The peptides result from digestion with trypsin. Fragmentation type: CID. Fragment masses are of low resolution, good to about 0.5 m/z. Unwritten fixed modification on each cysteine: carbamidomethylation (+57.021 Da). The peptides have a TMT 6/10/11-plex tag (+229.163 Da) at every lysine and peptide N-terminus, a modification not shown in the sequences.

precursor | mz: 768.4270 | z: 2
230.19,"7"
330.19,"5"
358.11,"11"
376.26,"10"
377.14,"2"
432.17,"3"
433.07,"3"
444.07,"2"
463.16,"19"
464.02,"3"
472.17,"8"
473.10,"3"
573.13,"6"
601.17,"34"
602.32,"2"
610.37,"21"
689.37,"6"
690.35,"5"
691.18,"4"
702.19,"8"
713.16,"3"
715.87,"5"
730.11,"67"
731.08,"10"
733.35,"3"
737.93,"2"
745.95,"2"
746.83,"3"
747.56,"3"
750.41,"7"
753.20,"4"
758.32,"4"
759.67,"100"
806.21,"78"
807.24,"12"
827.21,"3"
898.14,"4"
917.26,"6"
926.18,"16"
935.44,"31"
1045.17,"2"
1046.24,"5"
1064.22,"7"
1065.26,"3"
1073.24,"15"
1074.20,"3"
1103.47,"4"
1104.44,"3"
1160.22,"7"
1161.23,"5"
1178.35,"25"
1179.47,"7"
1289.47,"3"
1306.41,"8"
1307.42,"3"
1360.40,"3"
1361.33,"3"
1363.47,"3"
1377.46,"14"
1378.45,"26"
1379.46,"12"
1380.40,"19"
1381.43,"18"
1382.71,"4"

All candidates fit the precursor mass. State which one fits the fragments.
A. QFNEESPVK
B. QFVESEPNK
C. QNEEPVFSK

Final answer: C, QNEEPVFSK.

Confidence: almost certain, 99%
Fragment ions:
a1: 330.19
b1: 358.11
y1: 376.26
y1 M+1: 377.14
a2: 444.07
y2: 463.16
y2 M+1: 464.02
b2: 472.17
b2 M+1: 473.10
a3: 573.13
b3: 601.17
b3 M+1: 602.32
y3: 610.37
a4: 702.19
b4-NH3: 713.16
b4: 730.11
b4 M+1: 731.08
prec-H2O 2+: 759.67
y5: 806.21
y5 M+1: 807.24
b5: 827.21
y6-H2O: 917.26
b6: 926.18
y6: 935.44
b7: 1073.24
b7 M+1: 1074.20
y8: 1178.35
y8 M+1: 1179.47